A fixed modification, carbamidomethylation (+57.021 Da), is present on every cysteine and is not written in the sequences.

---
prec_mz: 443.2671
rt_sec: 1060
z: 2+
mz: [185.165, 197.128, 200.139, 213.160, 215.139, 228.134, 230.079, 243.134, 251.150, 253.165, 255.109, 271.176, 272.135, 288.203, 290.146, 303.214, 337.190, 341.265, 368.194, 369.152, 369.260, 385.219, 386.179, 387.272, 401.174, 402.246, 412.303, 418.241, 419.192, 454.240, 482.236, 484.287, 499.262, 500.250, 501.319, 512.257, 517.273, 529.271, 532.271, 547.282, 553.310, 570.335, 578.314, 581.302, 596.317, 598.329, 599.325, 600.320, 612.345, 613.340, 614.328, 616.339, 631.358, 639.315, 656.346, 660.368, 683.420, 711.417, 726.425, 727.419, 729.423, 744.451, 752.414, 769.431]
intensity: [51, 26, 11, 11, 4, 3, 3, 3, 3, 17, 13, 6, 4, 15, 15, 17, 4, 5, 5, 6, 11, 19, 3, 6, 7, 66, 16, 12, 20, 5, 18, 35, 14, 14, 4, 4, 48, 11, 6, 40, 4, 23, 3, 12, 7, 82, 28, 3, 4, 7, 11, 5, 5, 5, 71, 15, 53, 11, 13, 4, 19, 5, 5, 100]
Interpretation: VLRDNIR (prob. 99%)
Mods: none
Precursor mass error: +0.5 ppm
Explained intensity: 63%
Cleavages seen: 5 of 6
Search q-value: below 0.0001
Precursor neutral mass: 884.520 Da
Residues whose order the peaks leave open: V1-L2
Identified fragments: a2 at 185.165; int. NI-CO at 200.139; b2 at 213.160; int. NI at 228.134; int. DN at 230.079; y2-NH3 at 271.176; int. RD at 272.135; y2 at 288.203; y5^2 at 337.190; a3 at 341.265; b3 at 369.260; y3-NH3 at 385.219; int. RDN at 386.179; y3 at 402.246; b4 at 484.287; y4-H2O at 499.262; y4-NH3 at 500.250; y4 at 517.273; a5 at 570.335; b5-NH3 at 581.302; b5 at 598.329; y5-NH3 at 656.346; a6 at 683.420; b6 at 711.417; y6-NH3 at 769.431

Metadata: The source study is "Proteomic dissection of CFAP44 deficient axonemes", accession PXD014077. The sample under study is from Leishmania mexicana MHOM/GT/2001/U1103. Recorded for this sample: strain: MHOM/GT/2001/U1103 Cas9 T7; material: flagellar skeletons (axonemes) of promastigotes; genotype: parental (Cas9 T7); extract: detergent- and salt-insoluble flagellar skeleton fraction. Enzyme: trypsin. The spectra come from Q Exactive, and fragmentation was by HCD.